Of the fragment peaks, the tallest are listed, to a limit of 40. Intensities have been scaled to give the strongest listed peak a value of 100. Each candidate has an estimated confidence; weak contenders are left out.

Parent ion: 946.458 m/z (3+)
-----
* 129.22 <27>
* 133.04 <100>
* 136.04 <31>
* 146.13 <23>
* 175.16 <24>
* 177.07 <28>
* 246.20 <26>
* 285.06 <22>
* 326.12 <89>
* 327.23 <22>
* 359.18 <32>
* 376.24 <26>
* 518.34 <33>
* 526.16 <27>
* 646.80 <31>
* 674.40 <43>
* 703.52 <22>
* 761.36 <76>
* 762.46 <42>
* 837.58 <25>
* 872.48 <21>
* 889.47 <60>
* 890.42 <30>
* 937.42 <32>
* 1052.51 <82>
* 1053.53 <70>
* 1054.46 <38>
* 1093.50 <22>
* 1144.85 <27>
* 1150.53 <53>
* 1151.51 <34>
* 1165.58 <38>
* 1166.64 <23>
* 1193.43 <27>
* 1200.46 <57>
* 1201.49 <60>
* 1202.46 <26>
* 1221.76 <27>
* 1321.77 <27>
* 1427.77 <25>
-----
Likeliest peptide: FHQLLDDESDPLDFLYQSGVELTR
Conf.: 90%
Other possibilities: none
PTMs: none
Bond coverage: 11 of 23
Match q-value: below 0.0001
Neutral mass: 2836.352 Da
Explained peaks: y1 = 175.16, y4 = 518.34, y6 = 674.40, y7 = 761.36, y8 = 889.47, y9 = 1052.51, y10 = 1165.58, y12 = 1427.77, b2 = 285.06, b4 = 526.16, b10 = 1200.46, y8-NH3 = 872.48, Imm-Y = 136.04, y7 13C = 762.46, y8 13C = 890.42, y10 13C = 1166.64

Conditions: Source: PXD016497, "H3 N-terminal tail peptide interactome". The sample comes from Xenopus laevis. Sample conditions: material: egg extract; extract: biotinylated H3.3 N-terminal tail peptide pull-down, streptavidin beads. The enzyme used for digestion was trypsin. Peptides were fragmented with HCD and the spectra were recorded on Orbitrap Fusion. Low-resolution MS/MS; allow 0.5 m/z on fragment masses.